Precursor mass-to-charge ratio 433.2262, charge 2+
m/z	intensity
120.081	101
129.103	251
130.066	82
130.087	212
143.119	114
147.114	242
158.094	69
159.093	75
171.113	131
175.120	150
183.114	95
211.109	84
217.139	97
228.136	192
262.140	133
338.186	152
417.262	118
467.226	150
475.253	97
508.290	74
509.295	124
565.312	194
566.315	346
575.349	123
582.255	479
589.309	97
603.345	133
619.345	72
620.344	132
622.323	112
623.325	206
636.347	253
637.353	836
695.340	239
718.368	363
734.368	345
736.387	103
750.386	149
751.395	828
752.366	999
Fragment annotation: a2 (143.119), y1-NH3 (158.094), b2 (171.113), y1 (175.120), y2 (338.186), y3 (467.226), y4 (582.255), y5 (695.340), y6 (752.366)
Possible identities:
  LGIDEYR (prob. 99%)
Molecular formula: C38H60N10O13
Theoretical neutral mass: 864.4341 Da
Precursor error: +4.3 ppm
Cleavages seen: 6 of 6
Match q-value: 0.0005
Taxon: Nitratidesulfovibrio vulgaris
Precursor neutral mass: 864.438 Da

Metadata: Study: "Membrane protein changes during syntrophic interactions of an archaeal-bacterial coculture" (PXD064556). Organisms in this study: Nitratidesulfovibrio vulgaris str. Hildenborough and Methanococcus maripaludis S2. Digestion protease: trypsin. The instrument was Orbitrap Exploris 480, and the fragmentation method was HCD.